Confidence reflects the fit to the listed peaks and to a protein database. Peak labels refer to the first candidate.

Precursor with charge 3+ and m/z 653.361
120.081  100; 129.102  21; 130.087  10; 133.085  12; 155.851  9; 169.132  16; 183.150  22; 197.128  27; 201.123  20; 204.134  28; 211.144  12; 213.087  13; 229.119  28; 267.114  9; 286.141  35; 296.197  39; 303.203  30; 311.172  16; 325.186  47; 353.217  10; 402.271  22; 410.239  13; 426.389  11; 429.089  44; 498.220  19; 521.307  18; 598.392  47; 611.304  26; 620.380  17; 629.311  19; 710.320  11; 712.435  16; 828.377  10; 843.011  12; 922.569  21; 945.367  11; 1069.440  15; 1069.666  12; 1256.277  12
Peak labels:
204.13 → y2
303.20 → y3
402.27 → y4
598.39 → y6
712.44 → y7
922.57 → y9
229.12 → b2
286.14 → b3
629.31 → b6
129.10 → y1-H2O
130.09 → y1-NH3
611.30 → b6-H2O
201.12 → a2
169.13 → int PV-CO
183.15 → int PL-CO
197.13 → int PV
211.14 → int PL
296.20 → int PVV
311.17 → int NPV
325.19 → int PLN
410.24 → int NPVV
521.31 → int PLNPV
620.38 → int PLNPVV
120.08 → immonium F
Top candidate: IDGLETLM[+15.9949]FPLNPVVVGK
Chance of being right: 0.99
Modified residues: oxidation on M8; Calculated mass: 1957.0594 Da; Bond coverage: 9 of 17; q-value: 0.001; Protein: Aldo/keto reductase (JK351_04475, A0A8T5CLV1); Location: 157-174; Taxon: Haloferax volcanii; Residues whose order the peaks leave open: I1-D2, L4-T6, L7-F9, P10-L11, P13-V14, G17-K18

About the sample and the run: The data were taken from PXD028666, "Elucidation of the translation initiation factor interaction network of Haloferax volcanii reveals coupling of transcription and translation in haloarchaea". This sample is of Haloferax volcanii origin. The sample: material: cytoplasmic extract, nickel affinity eluate; extract: His6-tag co-affinity isolation, tryptic digest. Proteins were subjected to digestion with trypsin. Recorded with HCD fragmentation (instrument: LTQ Orbitrap Velos).